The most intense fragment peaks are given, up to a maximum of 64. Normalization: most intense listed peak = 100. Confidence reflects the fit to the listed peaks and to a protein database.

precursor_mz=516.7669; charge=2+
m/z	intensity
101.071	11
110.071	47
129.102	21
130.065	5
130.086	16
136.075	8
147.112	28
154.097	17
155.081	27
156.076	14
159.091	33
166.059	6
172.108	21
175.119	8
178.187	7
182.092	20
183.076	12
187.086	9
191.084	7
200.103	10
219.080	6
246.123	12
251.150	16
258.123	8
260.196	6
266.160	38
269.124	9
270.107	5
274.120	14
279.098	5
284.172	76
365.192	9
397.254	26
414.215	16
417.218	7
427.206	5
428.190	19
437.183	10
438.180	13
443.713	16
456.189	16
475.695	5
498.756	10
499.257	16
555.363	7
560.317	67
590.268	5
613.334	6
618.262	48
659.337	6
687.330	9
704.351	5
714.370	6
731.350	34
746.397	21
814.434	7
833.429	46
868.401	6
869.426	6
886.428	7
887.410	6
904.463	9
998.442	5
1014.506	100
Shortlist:
- QASWYIHK (confidence 99%)
PTMs: none; Calculated monoisotopic mass: 1031.5189 Da; Explained intensity: 66%; Bonds covered: 7 of 7; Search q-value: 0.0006; Measured neutral mass: 1031.519 Da; Order not shown by the fragments: none
Annotated peaks: a(1) (101.071), Imm-H (110.071), y(1)-18 (129.102), y(1)-17 (130.086), Imm-Y (136.075), y(1) (147.112), Imm-W (159.091), a(2) (172.108), b(2)-18 (182.092), b(2)-17 (183.076), b(2) (200.103), int SW-28 (246.123), int IH (251.150), y(2)-18 (266.160), b(3)-18 (269.124), b(3)-17 (270.107), int SW (274.120), y(2) (284.172), y(5)-17^2 (365.192), y(3) (397.254), int YIH (414.215), y(6)^2 (417.218), int SWY (437.183), b(7)^2 (443.713), b(4)-17 (456.189), y(4) (560.317), b(5)-18 (618.262), b(6)-18 (731.350), y(5) (746.397), y(6) (833.429), b(7)-18 (868.401), y(7) (904.463)

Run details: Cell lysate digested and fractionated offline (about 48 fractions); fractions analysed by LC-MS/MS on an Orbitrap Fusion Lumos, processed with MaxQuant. Peptides were generated by digestion with trypsin. The instrument used was Orbitrap Fusion Lumos.